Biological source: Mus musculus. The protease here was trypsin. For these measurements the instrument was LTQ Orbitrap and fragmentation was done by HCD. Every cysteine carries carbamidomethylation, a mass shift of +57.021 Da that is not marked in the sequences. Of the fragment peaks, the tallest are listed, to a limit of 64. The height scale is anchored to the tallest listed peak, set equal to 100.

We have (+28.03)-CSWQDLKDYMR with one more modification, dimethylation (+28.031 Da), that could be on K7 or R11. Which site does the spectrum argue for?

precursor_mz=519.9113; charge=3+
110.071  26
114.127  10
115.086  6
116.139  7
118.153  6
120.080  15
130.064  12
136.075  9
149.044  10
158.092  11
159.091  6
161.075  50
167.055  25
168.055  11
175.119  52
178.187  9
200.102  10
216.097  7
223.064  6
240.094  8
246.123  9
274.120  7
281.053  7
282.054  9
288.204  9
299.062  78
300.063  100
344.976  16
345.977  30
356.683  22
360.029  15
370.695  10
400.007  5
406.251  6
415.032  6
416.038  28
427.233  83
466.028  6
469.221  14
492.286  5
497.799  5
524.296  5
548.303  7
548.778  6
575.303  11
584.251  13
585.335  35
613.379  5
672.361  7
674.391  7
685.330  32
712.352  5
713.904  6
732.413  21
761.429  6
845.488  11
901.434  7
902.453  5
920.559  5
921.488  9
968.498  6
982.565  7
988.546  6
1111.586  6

Putting the modification on K7 matches y1 at 175.119, y3 at 469.221 and y4 at 584.251; putting it on R11 does not. The site is K7: (+28.03)-CSWQDLK(+28.03)DYMR.

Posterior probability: 90%
Identified fragments:
427.233 → y6^2
175.119 → y1
161.075 → a1
685.330 → y10^2
469.221 → y3
584.251 → y4
158.092 → y1-17
370.695 → y5^2
136.075 → imm. Y
159.091 → imm. W
968.498 → y7
548.778 → y8^2